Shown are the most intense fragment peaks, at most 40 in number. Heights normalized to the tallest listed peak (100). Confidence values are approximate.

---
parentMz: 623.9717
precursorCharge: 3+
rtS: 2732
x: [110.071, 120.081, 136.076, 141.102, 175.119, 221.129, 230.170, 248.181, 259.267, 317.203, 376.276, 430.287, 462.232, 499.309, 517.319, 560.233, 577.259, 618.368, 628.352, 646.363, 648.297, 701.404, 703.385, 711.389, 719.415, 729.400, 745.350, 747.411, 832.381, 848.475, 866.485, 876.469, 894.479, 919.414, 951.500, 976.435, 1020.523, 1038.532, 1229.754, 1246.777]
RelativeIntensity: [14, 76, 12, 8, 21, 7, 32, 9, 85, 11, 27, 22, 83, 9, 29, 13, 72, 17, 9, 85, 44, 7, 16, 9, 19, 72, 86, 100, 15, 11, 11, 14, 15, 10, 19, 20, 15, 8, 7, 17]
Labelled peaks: 175.119 -> y1 +R, 462.232 -> y4 +GTE, 577.259 -> y5 +N(+0.98), 648.297 -> y6 +A, 745.350 -> y7 +P, 832.381 -> y8 +S, 919.414 -> y9 +S, 976.435 -> y10 +G, 317.203 -> b1 +(+229.16)-S, 430.287 -> b2 +L, 517.319 -> b3 +S, 646.363 -> b4 +E, 747.411 -> b5 +T, 894.479 -> b6 +F, 951.500 -> b7 +G, 1038.532 -> b8 +S, 560.233 -> y5-NH3, 499.309 -> b3-H2O, 628.352 -> b4-H2O, 729.400 -> b5-H2O, 876.469 -> b6-H2O, 1020.523 -> b8-H2O, 618.368 -> a4, 719.415 -> a5, 866.485 -> a6, 120.081 -> F immonium, 230.170 -> cleaved tag
ID: (+229.16)-SLSETFGSSPAN(+0.98)GTER
Confidence: 99%
Not ruled out: none found
Elemental formula: C75[13C]4H125N20[15N]O31
Monoisotopic mass: 1868.8955 Da
Error: -1.2 ppm
Cleavages seen: 13 of 15
Protein match: Putative malate transporter YflS (yflS, O34726)
Organism: Bacillus subtilis
Measured neutral mass: 1868.893 Da
Residues whose order the peaks leave open: G13-E15

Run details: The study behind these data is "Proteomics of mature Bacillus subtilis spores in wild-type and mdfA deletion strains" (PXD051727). Organism of origin: Bacillus subtilis PY79. Conditions of this sample: strain: PY79; material: mature spores; extract: high pH reversed-phase peptide fraction; fraction: 2. The peptides come from proteins digested with trypsin. For these measurements the instrument was Orbitrap Fusion.